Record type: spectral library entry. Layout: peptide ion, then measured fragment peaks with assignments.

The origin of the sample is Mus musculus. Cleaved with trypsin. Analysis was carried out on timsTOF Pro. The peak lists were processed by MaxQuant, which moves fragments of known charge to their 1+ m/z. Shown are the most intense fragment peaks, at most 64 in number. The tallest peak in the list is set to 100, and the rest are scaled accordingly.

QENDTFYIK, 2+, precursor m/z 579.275
213.086: 16, 221.131: 14, 249.154: 14, 249.176: 8, 283.143: 11
292.080: 8, 303.124: 7, 314.119: 17, 333.076: 7, 337.110: 16
346.137: 13, 354.146: 12, 355.122: 12 <b3-NH3>, 361.114: 11, 389.111: 12
412.185: 27 <int(TFY)>, 414.162: 11, 417.144: 11, 423.258: 100 <y3>, 424.139: 19
452.137: 19, 469.165: 11 <b4-H2O>, 470.150: 28 <b4-NH3>, 478.190: 16 <int(NDTF)>, 490.160: 16
491.134: 19, 527.211: 14 <int(DTFY)>, 535.176: 17, 552.201: 18, 553.197: 37
554.172: 13, 570.211: 12 <b5-H2O>, 570.282: 17, 570.328: 23 <y4>, 571.201: 40 <b5-NH3>
611.282: 9, 623.244: 11, 637.226: 9, 641.265: 10, 654.252: 15
671.374: 14 <y5>, 672.284: 19, 672.377: 29, 673.248: 45, 684.217: 14
689.295: 23, 699.271: 17, 700.250: 35, 717.284: 57 <b6-H2O>, 742.369: 6
768.382: 10 <y6-H2O>, 786.399: 31 <y6>, 796.382: 7, 830.365: 8, 831.333: 8
852.342: 13, 853.352: 14, 862.338: 7, 880.347: 60 <b7-H2O>, 899.492: 6
900.440: 44 <y7>, 911.416: 7, 1029.496: 20, 1156.648: 9
Conf.: confident

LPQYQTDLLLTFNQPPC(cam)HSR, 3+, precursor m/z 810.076
323.129: 4, 491.218: 3, 518.244: 3, 559.241: 3 <y4>, 571.757: 5 <y9^2>
630.324: 4 <b5>, 635.338: 3, 643.852: 4, 656.295: 25 <y5>, 731.370: 3 <b6>
733.309: 5, 734.354: 7, 736.317: 3 <y6-NH3>, 753.345: 100 <y6>, 767.050: 3
772.370: 3, 812.047: 3, 829.370: 3 <b7-NH3>, 846.396: 23 <b7>, 860.487: 4
864.384: 4 <y7-NH3>, 881.404: 16 <y7>, 938.478: 3, 956.483: 3, 959.475: 8
959.486: 19 <b8>, 978.416: 8 <y8-NH3>, 996.459: 5, 997.448: 3, 1072.568: 13 <b9>
1086.442: 3, 1088.030: 4, 1101.054: 3, 1142.517: 6 <y9>, 1185.636: 4
1185.652: 4 <b10>, 1192.637: 3, 1219.623: 3, 1226.522: 3 <y10-NH3>, 1277.588: 3
1287.697: 6, 1356.654: 7 <y11>, 1362.611: 13, 1469.736: 4 <y12>, 1530.794: 3 <b13-NH3>
1559.645: 3, 1575.679: 4, 1600.654: 4, 1601.788: 22, 1603.680: 3
1621.626: 12, 1674.879: 3, 1798.884: 4 <y15>, 1974.782: 3, 2090.020: 8 <y17>
2202.103: 4, 2246.074: 3, 2301.083: 3, 2316.133: 16, 2375.109: 4
2411.206: 5, 2428.199: 29 <precursor>, 2434.064: 5, 3136.519: 6
Conf.: confident